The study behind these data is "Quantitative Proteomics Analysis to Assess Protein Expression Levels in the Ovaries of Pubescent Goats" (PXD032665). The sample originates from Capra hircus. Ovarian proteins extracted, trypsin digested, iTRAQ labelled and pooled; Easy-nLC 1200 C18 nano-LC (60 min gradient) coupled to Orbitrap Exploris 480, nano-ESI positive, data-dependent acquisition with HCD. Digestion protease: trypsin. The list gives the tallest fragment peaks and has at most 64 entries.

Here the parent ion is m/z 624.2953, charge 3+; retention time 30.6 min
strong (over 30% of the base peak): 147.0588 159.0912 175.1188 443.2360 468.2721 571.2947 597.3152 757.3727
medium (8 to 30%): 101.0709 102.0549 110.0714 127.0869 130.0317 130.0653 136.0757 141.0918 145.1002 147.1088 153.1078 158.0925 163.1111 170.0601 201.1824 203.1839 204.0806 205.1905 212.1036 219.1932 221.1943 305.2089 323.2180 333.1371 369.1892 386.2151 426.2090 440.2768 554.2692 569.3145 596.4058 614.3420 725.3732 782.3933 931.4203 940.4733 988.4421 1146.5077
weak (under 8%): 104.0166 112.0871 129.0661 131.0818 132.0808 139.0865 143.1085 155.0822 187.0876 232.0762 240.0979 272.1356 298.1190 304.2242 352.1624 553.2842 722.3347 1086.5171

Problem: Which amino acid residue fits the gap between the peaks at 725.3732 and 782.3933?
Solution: The spacing comes out at 57.0201. That corresponds to glycine (G), residue mass 57.0215.

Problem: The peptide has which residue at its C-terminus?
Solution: The residue is arginine (R).

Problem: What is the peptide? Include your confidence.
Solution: [iTRAQ8plex]-YEQGTGC[Propionamide]WQGPNR (90%)

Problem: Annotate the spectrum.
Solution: 101.07 [imm Q], 102.05 [imm E], 112.09 [imm R-17], 127.09 [internal GP-28], 136.08 [imm Y], 155.08 [internal GP], 158.09 [y1-17], 159.09 [imm W], 175.12 [y1], 204.08 [internal GC[Propionamide]-28], 212.10 [internal PN], 232.08 [internal GC[Propionamide]], 272.14 [y2-17], 369.19 [y3-17], 386.22 [y3], 426.21 [y4-17], 440.28 [a1], 443.24 [y4], 468.27 [b1], 554.27 [y5-17], 571.29 [y5], 597.32 [b2], 725.37 [b3], 757.37 [y6], 782.39 [b4], 931.42 [y7], 940.47 [b6], 988.44 [y8], 1146.51 [y10]

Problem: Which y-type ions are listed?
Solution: y1, y3, y4, y5, y6, y7, y8 and y10.

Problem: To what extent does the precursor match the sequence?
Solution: Expected m/z 624.2984; deviation -5.0 ppm.

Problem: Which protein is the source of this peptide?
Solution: Glucosidase 2 subunit beta (A0A8C2PKC7), residues 527 to 539; number of other genes with the same peptide: 4.